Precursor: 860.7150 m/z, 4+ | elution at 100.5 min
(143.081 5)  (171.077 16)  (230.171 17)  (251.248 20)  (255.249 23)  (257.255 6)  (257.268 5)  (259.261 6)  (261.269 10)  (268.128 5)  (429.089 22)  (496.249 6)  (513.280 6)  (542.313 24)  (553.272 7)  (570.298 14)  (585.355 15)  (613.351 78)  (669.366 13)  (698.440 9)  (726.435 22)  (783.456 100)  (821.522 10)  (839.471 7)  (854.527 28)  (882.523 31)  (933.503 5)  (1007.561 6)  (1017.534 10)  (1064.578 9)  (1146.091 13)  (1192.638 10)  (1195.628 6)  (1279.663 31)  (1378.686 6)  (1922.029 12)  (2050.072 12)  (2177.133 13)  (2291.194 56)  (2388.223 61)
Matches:
* [TMT6plex]-GPTGAIGVP[Oxidation]GPP[Oxidation]GAQGEK[TMT6plex]GEQGPAGIVGPSGPR	more likely than not
Neutral mass: 3438.831 Da
Fragment ions: 143.081: int. P[Oxidation]G-28, 171.077: int. P[Oxidation]G, 230.171: whole tag, 268.128: int. P[Oxidation]GP, 496.249: y5-17, 513.280: y5, 542.313: b4, 553.272: y6-17, 570.298: y6, 585.355: a5, 613.351: b5, 669.366: y7, 698.440: a6, 726.435: b6, 783.456: b7, 839.471: y9, 854.527: a8, 882.523: b8, 1007.561: y11, 1064.578: y12, 1146.091: y22(2+), 1192.638: y13, 1279.663: y25(2+), 1378.686: y15, 1922.029: y18, 2050.072: y19, 2291.194: y22, 2388.223: y23

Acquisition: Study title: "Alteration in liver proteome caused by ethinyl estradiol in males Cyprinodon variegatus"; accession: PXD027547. The sample was taken from Cyprinodon variegatus. Recorded for this sample: run type: fraction series; material: liver; sex: male; TMT mix: 5 ethinyl estradiol 100 ng/L pools and 5 solvent control (DMSO) pools; time: 7 days exposure. The protein sample was treated with trypsin for digestion. Mass spectrometer used: LTQ Orbitrap Elite.